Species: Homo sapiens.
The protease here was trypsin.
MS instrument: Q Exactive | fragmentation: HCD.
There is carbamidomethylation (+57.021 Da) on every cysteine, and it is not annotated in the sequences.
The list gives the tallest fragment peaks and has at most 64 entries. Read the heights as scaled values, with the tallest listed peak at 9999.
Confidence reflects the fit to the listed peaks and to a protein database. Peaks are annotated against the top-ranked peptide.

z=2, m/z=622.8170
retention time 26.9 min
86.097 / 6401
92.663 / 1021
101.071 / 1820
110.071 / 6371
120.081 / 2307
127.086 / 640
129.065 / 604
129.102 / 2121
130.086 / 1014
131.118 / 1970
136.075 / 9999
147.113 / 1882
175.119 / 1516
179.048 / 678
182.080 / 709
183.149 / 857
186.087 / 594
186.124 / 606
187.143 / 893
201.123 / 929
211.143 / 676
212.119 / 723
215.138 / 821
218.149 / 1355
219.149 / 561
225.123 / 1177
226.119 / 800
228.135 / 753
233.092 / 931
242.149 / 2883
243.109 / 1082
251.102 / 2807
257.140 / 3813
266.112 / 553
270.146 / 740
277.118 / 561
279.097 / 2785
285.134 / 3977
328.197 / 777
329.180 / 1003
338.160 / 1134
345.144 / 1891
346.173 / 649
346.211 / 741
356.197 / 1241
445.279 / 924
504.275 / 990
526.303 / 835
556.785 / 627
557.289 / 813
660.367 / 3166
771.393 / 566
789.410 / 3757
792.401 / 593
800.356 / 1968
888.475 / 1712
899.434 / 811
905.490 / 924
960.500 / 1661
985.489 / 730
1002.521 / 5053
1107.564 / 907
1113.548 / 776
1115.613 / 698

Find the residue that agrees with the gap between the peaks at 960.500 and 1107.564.
Observed 147.064, residue mass 147.068, matched to phenylalanine (F).

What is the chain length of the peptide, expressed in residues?
Length: 11 residues.

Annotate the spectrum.
147.113: y1, 218.149: y2, 346.211: y3, 445.279: y4, 960.500: y9, 1107.564: y10, 285.134: b2, 800.356: b7, 899.434: b8, 129.102: y1-H2O, 130.086: y1-NH3, 201.123: y2-NH3, 328.197: y3-H2O, 329.180: y3-NH3, 338.160: b3-H2O, 257.140: a2, 86.097: imm(L/I), 101.071: imm(Q), 110.071: imm(H), 120.081: imm(F)

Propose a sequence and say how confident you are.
{"HFASLEDVQAK": "99%"}

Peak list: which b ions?
b2, b7 and b8.

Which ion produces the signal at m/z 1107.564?
It is y10 at m/z 1107.564: the last 10 residues (FASLEDVQAK), charge 1+.

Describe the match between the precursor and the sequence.
Taking 622.8171 as the calculated m/z, the error equals -0.2 ppm.